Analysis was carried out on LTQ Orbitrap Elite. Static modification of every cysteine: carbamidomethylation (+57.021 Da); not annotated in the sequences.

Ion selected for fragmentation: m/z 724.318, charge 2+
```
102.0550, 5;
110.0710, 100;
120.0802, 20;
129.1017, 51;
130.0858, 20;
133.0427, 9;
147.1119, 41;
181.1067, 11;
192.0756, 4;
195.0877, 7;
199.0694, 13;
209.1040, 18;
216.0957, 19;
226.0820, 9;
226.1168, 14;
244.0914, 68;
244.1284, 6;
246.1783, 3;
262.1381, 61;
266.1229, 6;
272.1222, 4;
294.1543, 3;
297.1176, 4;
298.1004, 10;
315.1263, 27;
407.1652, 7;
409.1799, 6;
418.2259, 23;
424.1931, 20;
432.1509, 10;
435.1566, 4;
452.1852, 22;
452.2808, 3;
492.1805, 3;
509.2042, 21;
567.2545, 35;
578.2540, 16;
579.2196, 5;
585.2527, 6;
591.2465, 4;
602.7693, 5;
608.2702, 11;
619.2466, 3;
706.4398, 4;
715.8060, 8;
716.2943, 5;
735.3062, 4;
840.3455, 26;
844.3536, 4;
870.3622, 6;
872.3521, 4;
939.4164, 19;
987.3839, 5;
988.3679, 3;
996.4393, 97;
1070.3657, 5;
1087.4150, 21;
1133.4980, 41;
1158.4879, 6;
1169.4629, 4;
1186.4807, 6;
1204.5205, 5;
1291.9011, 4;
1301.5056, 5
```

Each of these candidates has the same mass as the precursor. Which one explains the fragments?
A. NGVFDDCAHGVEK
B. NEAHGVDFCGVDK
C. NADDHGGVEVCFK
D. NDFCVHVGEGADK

Selected: B, NEAHGVDFCGVDK.

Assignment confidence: confident, 99%
Peaks accounted for: 147.1119 -> y1 | 262.1381 -> y2 | 418.2259 -> y4 | 578.2540 -> y5 | 840.3455 -> y7 | 939.4164 -> y8 | 996.4393 -> y9 | 1133.4980 -> y10 | 567.2545 -> y10 2+ | 1204.5205 -> y11 | 602.7693 -> y11 2+ | 244.0914 -> b2 | 315.1263 -> b3 | 452.1852 -> b4 | 509.2042 -> b5 | 608.2702 -> b6 | 870.3622 -> b8 | 1087.4150 -> b10 | 1186.4807 -> b11 | 1301.5056 -> b12 | 129.1017 -> y1-H2O | 130.0858 -> y1-NH3 | 244.1284 -> y2-H2O | 226.0820 -> b2-H2O | 297.1176 -> b3-H2O | 298.1004 -> b3-NH3 | 435.1566 -> b4-NH3 | 492.1805 -> b5-NH3 | 591.2465 -> b6-NH3 | 1169.4629 -> b11-NH3 | 216.0957 -> a2 | 424.1931 -> a4 | 1158.4879 -> a11 | 715.8060 -> p-NH3 2+ | 181.1067 -> int AH-CO | 195.0877 -> int HG | 209.1040 -> int AH | 266.1229 -> int AHG | 272.1222 -> int GVD | 294.1543 -> int HGV | 409.1799 -> int HGVD | 432.1509 -> int CGVD | 102.0550 -> imm E | 110.0710 -> imm H | 120.0802 -> imm F | 133.0427 -> imm C(cam)